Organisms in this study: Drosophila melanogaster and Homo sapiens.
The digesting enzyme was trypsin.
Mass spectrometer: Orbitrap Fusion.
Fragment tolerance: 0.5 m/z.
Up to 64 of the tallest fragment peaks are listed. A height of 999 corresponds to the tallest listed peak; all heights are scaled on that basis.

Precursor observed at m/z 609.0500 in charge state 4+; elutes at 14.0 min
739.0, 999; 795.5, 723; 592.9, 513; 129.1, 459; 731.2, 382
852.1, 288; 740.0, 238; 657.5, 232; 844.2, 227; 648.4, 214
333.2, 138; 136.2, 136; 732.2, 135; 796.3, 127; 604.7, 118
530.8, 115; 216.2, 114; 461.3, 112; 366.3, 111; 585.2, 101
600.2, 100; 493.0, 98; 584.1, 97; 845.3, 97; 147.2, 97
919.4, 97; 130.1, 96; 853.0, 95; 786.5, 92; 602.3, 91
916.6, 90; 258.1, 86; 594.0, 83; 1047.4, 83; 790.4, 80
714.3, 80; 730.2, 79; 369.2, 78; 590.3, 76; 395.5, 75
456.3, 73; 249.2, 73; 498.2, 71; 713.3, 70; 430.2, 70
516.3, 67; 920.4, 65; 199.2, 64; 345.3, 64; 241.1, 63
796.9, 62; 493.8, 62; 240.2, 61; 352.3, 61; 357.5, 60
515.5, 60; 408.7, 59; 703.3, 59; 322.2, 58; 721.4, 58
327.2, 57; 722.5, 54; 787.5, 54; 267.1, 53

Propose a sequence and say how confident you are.
SKEEQELIYEHQESLEKGEK
Conf.: near certain, 99%

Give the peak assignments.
{"y1": 147.2, "y3": 333.2, "y4": 461.3, "y5": 590.3, "y6": 703.3, "y6++": 352.3, "y7": 790.4, "y8": 919.4, "y9": 1047.4, "y10++": 592.9, "y11++": 657.5, "y12++": 739.0, "y12+++": 493.0, "y13++": 795.5, "y13+++": 530.8, "y14++": 852.1, "y15++": 916.6, "b2": 216.2, "b3": 345.3, "b5": 602.3, "b6": 731.2, "b6++": 366.3, "b7": 844.2, "y1-H2O": 129.1, "y2-H2O": 258.1, "y13-H2O++": 786.5, "b3-H2O": 327.2, "b4-H2O": 456.3, "b5-NH3": 585.2, "b6-H2O": 713.3, "b6-NH3 or b18-H2O+++": 714.3, "precursor-H2O++++": 604.7, "immonium Y": 136.2, "b6 iso1": 732.2, "b7 iso1": 845.3, "y8 iso1": 920.4}

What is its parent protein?
GEO12024p1 (Dmel\CG15019, Q9VZC8, Drosophila melanogaster), residues 66 to 85.